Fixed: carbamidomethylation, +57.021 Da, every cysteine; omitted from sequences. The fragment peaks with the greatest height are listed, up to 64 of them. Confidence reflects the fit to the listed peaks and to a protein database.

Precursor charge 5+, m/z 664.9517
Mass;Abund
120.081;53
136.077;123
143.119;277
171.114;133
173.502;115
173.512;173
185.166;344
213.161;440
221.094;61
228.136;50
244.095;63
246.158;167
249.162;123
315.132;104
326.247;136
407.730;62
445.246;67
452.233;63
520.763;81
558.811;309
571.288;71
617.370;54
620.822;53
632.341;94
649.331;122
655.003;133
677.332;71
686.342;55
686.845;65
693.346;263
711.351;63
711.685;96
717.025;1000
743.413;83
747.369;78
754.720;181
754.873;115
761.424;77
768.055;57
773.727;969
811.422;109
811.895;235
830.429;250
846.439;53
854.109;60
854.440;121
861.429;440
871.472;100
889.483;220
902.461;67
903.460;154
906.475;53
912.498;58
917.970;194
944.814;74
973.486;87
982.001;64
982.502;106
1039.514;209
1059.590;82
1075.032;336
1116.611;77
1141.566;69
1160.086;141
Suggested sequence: VLIYGAGSAGLGIADQIVNHMVTHGVDKEEAR (confident, 99%)
Monoisotopic mass: 3319.6983 Da; Intensity explained: 85%; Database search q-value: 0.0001; From protein: NAD-dependent malic enzyme, mitochondrial (MAE1, P36013); Order taken from the database: V1-L2, G5-A6, G7-S8, K28-E30, A31-R32
Fragment matches: 136.077 immonium Y, 143.119 int GL-CO, 171.114 int GL, 185.166 a2, 213.161 b2, 221.094 int YG, 228.136 int GLG, 244.095 int DQ, 246.158 y2, 315.132 int ADQ, 326.247 b3, 452.233 y8 2+, 520.763 y9 2+, 571.288 y10 2+, 617.370 b6, 620.822 y11 2+, 632.341 y5, 655.003 y17 3+, 677.332 y12-H2O 2+, 686.342 y12 2+, 686.845 y12 2+ iso1, 693.346 y18 3+, 717.025 y19 3+, 743.413 b8-H2O, 747.369 y6, 754.720 y20 3+, 754.873 y13 2+, 761.424 b8, 773.727 y21 3+, 811.422 y22 3+, 811.895 y14 2+, 830.429 y23 3+, 846.439 y7, 854.109 y24 3+, 854.440 y24 3+ iso1, 861.429 y15 2+, 871.472 b10-H2O, 889.483 b10, 903.460 y8, 917.970 y16 2+, 944.814 y28 3+, 973.486 y17-NH3 2+, 982.001 y17 2+, 982.502 y17 2+ iso1, 1039.514 y18 2+, 1059.590 b12, 1075.032 y19 2+, 1141.566 y10, 1160.086 y21 2+

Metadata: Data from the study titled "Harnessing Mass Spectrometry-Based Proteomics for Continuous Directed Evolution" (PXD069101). Organism of origin: Saccharomyces cerevisiae. Conditions of this sample: method: nano C18 LC, Orbitrap Fusion DDA, label-free. Protease used: trypsin. The fragments were produced by HCD.